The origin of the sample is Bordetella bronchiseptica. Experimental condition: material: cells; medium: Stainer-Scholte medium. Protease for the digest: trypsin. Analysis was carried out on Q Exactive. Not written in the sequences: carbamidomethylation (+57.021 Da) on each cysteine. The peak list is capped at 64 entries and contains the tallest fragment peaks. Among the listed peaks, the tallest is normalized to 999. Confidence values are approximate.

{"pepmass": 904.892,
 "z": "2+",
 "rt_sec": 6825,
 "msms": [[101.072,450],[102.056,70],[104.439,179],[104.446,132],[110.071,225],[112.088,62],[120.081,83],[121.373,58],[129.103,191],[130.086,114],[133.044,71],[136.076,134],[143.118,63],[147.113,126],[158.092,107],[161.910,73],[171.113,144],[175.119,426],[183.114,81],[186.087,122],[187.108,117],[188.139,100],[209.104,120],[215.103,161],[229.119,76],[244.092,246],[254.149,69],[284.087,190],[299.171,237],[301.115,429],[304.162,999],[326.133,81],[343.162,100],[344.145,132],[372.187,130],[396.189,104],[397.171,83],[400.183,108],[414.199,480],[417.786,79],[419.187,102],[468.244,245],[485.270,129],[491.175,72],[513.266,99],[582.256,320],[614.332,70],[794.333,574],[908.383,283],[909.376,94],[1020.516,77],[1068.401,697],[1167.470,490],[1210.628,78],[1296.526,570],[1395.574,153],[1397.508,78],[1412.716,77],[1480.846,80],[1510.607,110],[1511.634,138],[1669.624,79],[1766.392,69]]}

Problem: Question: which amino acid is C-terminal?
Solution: Arginine, written R.

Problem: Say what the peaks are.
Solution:
  175.119 y1
  304.162 y2
  419.187 y3
  582.256 y4
  794.333 y6
  908.383 y7
  1068.401 y8
  1167.470 y9
  1296.526 y10
  1395.574 y11
  1510.607 y12
  171.113 b2
  299.171 b3
  414.199 b4
  513.266 b5
  158.092 y1-NH3
  396.189 b4-H2O
  397.171 b4-NH3
  143.118 a2
  485.270 a5
  186.087 internal-GQ
  187.108 internal-DV-CO
  215.103 internal-DV
  229.119 internal-VE
  244.092 internal-QD
  301.115 internal-GQD
  326.133 internal-DVE-H2O
  343.162 internal-QDV
  344.145 internal-DVE
  400.183 internal-GQDV
  491.175 internal-PDYD
  101.072 immonium Q
  102.056 immonium E
  112.088 immonium R-NH3
  133.044 immonium C(cam)
  136.076 immonium Y

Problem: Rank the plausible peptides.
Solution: LGQDVEVCNPDYDER
Certainty: very high